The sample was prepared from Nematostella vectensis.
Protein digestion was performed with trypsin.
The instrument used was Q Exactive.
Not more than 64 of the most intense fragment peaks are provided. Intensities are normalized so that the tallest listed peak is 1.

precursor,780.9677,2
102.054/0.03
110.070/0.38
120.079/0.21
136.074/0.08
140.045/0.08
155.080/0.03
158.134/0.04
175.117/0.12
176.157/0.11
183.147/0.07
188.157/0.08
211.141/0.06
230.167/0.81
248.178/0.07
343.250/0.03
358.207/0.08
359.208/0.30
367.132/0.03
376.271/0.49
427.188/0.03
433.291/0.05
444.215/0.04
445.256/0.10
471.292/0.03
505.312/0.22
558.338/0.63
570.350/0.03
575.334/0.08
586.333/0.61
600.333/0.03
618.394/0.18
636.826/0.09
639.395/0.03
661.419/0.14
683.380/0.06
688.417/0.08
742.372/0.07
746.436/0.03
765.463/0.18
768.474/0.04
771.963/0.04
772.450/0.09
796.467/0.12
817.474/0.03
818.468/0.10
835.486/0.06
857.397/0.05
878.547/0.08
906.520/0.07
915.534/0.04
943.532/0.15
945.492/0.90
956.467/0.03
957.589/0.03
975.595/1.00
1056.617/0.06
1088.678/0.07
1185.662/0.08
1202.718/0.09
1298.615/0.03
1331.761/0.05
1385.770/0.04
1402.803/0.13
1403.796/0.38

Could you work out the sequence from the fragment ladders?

The precursor at m/z 780.9677 with charge 2+ has a neutral mass of 1559.921 Da.

Take water plus a proton (19.018) as the start and read the y series from the C-terminus:
y1 376.271: +357.253 = K(+229.16)
y2 505.312: +129.041 = E
y3 618.394: +113.082 = L/I
y4 765.463: +147.069 = F
y5 878.547: +113.084 = L/I
y6 975.595: +97.048 = P
y7 1088.678: +113.083 = L/I
y8 1202.718: +114.040 = N
Beyond the last y ion, up to the whole peptide (MH+): 358.21 = E with the terminal +229.16

Starting from a proton (1.007), the b series reads from the N-terminus:
b1 359.208: +358.201 = E with the terminal +229.16
b3 586.333: +227.125 = tentatively A + R, or L/I + N, or Q + V, order unknown
b4 683.380: +97.047 = P
b5 796.467: +113.087 = L/I
b6 943.532: +147.065 = F
b7 1056.617: +113.085 = L/I
b8 1185.662: +129.045 = E
From the final b ion to the full peptide (MH+, water subtracted): 357.26 = K(+229.16)

The peptide matched here is (+229.16)-ENIPLFLEK(+229.16); its mass is calculated as 1559.933 Da. The mass differences alone cannot distinguish L from I.

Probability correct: 99%
Ions assigned:
102.05  E immonium
120.08  F immonium
183.15  internal IP-CO
211.14  internal IP
230.17  cleaved tag
358.21  internal PLF
359.21  b1
376.27  y1
445.26  a2
471.29  internal IPLF
505.31  y2
558.34  a3
586.33  b3
600.33  internal PLFLE
618.39  y3
683.38  b4
765.46  y4
768.47  a5
771.96  parent-H2O^2
772.45  parent-NH3^2
796.47  b5
878.55  y5
915.53  a6
943.53  b6
957.59  y6-H2O
975.60  y6
1056.62  b7
1088.68  y7
1185.66  b8
1202.72  y8